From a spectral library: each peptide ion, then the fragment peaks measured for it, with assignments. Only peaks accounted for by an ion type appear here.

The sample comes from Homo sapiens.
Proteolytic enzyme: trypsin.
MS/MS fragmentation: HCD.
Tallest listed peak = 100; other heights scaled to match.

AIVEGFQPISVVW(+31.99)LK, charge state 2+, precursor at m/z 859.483
101.072 6 Imm-Q
120.081 14 Imm-F
147.113 6 y_1
157.134 27 a_2
185.129 54 b_2
201.124 6 int IS
229.119 17 int VE
260.197 5 y_2
276.135 9 int FQ
284.197 25 b_3
286.138 17 int VEG
316.131 4 int EGF-H2O
318.144 4 int VW(+31.99)
333.156 10 int GFQ
334.142 4 int EGF
385.243 3 a_4
397.248 4 int PISV
413.240 7 b_4
461.239 8 y_3-NH3
462.198 7 int EGFQ
470.261 8 b_5
478.266 13 y_3
496.315 3 int PISVV
504.244 4 int SVVW(+31.99)
577.332 16 y_4
589.338 5 a_6
617.336 7 b_6
676.403 4 y_5
763.434 24 y_6
973.573 100 y_8
1083.610 4 y_9-H2O
1084.608 18 y_9-NH3
1248.699 10 y_10
1305.726 25 y_11
1434.770 15 y_12
Probability: 90%

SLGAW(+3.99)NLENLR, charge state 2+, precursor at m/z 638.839
102.056 14 Imm-E
173.129 100 a_2
175.118 26 y_1
183.113 12 b_2-H2O
201.123 44 b_2
258.145 45 b_3
402.250 15 y_3
531.290 29 y_4
644.377 26 y_5
758.418 45 y_6
948.489 44 y_7
1019.522 12 y_8
1076.551 68 y_9
Probability: 90%